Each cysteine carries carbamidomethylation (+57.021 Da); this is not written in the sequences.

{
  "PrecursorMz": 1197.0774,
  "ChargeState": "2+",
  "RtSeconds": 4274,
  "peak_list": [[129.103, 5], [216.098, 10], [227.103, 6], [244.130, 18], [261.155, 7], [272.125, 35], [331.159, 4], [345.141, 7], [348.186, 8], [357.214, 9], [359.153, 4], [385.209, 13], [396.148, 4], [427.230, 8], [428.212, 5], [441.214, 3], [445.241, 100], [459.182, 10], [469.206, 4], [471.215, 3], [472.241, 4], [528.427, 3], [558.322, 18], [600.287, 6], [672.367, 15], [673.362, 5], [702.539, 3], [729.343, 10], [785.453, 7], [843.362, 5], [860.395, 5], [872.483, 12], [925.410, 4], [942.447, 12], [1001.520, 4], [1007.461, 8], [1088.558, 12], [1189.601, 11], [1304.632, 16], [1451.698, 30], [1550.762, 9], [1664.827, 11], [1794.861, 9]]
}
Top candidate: N(deam)GVISQENVFDTSESLNLPSNK
Chance of being right: 98%
Modifications: deamidation on N1
Monoisotopic mass: 2392.1394 Da
Precursor mass error: +0.3 ppm
Intensity explained: 87%
Bond coverage: 18 of 21
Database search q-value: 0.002
From protein: Serine-repeat antigen protein 6 (SERA6, Q9TY96)
Measured neutral mass: 2392.140 Da
Stretches of unproven order: N1-V3, N21-K22
Interpreted peaks:
* 261.16 = y(2)
* 348.19 = y(3)
* 445.24 = y(4)
* 558.32 = y(5)
* 672.37 = y(6)
* 785.45 = y(7)
* 872.48 = y(8)
* 1001.52 = y(9)
* 1088.56 = y(10)
* 1189.60 = y(11)
* 1304.63 = y(12)
* 1451.70 = y(13)
* 1550.76 = y(14)
* 1664.83 = y(15)
* 272.13 = b(3)
* 385.21 = b(4)
* 472.24 = b(5)
* 600.29 = b(6)
* 729.34 = b(7)
* 942.45 = b(9)
* 129.10 = y(1)-H2O
* 331.16 = y(3)-NH3
* 427.23 = y(4)-H2O
* 428.21 = y(4)-NH3
* 925.41 = b(9)-NH3
* 244.13 = a(3)
* 357.21 = a(4)
* 216.10 = int. SQ
* 345.14 = int. SQE
* 459.18 = int. SQEN

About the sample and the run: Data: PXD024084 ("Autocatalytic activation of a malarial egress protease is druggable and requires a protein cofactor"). In terms of species, the sample is from Plasmodium falciparum 3D7. Sample details: material: schizonts (in human erythrocytes); extract: anti-HA immunoprecipitate, SDS-PAGE gel band; fraction: gel band A. Proteins were subjected to digestion with trypsin. Acquisition: HCD on Orbitrap Fusion Lumos.